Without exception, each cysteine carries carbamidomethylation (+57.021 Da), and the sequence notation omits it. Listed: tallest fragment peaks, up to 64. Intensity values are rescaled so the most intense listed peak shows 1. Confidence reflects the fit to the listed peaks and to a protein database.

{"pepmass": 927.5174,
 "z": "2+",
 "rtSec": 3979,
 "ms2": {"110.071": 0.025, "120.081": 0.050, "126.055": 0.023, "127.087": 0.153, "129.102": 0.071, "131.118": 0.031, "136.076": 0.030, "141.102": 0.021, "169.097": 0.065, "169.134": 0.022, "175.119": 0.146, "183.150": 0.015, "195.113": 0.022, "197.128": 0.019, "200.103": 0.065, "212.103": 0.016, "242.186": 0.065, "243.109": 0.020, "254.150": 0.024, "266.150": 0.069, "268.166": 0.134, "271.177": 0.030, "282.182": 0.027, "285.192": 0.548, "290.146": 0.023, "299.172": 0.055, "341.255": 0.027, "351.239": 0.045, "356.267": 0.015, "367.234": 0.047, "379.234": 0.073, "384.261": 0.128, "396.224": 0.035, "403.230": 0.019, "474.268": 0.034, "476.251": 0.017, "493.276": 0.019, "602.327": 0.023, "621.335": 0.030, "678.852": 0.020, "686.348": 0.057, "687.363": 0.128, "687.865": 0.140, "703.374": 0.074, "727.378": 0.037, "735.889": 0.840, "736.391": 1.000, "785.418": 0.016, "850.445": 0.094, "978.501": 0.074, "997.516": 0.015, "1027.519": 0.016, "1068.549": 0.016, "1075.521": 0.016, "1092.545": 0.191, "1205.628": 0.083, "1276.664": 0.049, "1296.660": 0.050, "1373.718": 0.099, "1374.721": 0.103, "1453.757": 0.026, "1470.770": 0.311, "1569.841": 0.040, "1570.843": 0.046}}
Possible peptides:
- [+43.0058]-LKVPPAINQFTQALDR (99%)
Theoretical neutral mass: 1853.0159 Da
Mass error: +2.3 ppm
Bonds covered: 14 of 15
What each peak is:
y1+ +R	175.119
y2+ +D	290.146
y3+ +L	403.230
y4+ +A	474.268
y5+ +Q	602.327
y6+ +T	703.374
y7+ +F	850.445
y8+ +Q	978.501
y9+ +N	1092.545
y10+ +I	1205.628
y11+ +A	1276.664
y12+ +P	1373.718
y12++	687.363
y13+ +P	1470.770
y13++	735.889
y14+ +V	1569.841
y14++	785.418
b2+ +[+43.0058]-LK	285.192
b3+ +V	384.261
y6-NH3+	686.348
y9-NH3+	1075.521
y12-NH3++	678.852
y13-NH3+	1453.757
y13-NH3++	727.378
b2-NH3+	268.166
b3-NH3+	367.234
a1+	129.102
a3+	356.267
internal PA-CO	141.102
internal PA	169.097
internal VP-CO	169.134
internal PP	195.113
internal VP	197.128
internal QA	200.103
internal NQ	243.109
internal PPA	266.150
internal PAI	282.182
internal AIN	299.172
internal PPAI	379.234
internal PAIN	396.224
internal PPAIN	493.276
internal PPAINQ	621.335
immonium F	120.081
y12++ iso1	687.865
y13++ iso1	736.391
y12+ iso1	1374.721
y14+ iso1	1570.843

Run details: The analysed material came from Homo sapiens. Sample details: clinical group: histologically normal; time: adult; material: CD4+ T cells; extract: SDS-PAGE gel protein fractionation; method: gel fractionation, LTQ Orbitrap Velos; fraction: 04. Cleaved with trypsin. Fragmentation by HCD.